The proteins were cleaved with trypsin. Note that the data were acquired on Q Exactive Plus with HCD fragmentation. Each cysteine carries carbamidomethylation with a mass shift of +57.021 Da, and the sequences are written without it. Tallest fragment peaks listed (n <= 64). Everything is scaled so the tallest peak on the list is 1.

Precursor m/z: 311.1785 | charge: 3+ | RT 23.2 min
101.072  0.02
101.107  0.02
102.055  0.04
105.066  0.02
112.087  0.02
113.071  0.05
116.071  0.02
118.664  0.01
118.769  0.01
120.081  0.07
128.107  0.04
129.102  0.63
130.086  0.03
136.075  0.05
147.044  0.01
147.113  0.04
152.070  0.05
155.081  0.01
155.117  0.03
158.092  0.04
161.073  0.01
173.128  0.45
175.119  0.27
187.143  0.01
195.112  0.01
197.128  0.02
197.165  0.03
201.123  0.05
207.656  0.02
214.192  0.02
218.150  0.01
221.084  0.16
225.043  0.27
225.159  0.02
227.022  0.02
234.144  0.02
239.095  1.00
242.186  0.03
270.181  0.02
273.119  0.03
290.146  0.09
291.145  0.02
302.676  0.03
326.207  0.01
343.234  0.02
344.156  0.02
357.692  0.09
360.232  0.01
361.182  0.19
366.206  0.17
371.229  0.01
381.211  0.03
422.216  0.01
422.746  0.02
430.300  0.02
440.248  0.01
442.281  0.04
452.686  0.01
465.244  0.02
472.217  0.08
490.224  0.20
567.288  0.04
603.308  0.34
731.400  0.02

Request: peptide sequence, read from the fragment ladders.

Precursor m/z = 311.1785, charge = 3+, neutral mass = 930.514 Da.

y ions read from the C-terminal end; the starting point is water plus a proton (19.018):
y1 175.119: +156.101 = R
y2 290.146: +115.027 = D
y3 361.182: +71.036 = A
y4 490.224: +129.042 = E
y5 603.308: +113.084 = L/I
y6 731.400: +128.092 = K
From the last y ion to the intact peptide (MH+): 200.12 = a gap that fits L/I + S, or T + V (order open)

What the steps support is [gap 200.12]KLEADR; they leave the rest open. Any L could be I.

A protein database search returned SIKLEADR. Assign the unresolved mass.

The gap of 200.12 is SI, calculated 200.116.
Calculated mass 930.513 Da; observed 930.514 Da.

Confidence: very high
Peak annotations:
  101.107 K immonium
  102.055 E immonium
  112.087 R-17 immonium
  158.092 y1-17
  173.128 a2
  175.119 y1
  201.123 b2
  273.119 y2-17
  290.146 y2
  344.156 y3-17
  357.692 y6-17^2+
  361.182 y3
  366.206 y6^2+
  371.229 internal-KLE
  422.746 y7^2+
  472.217 y4-18
  490.224 y4
  603.308 y5
  731.400 y6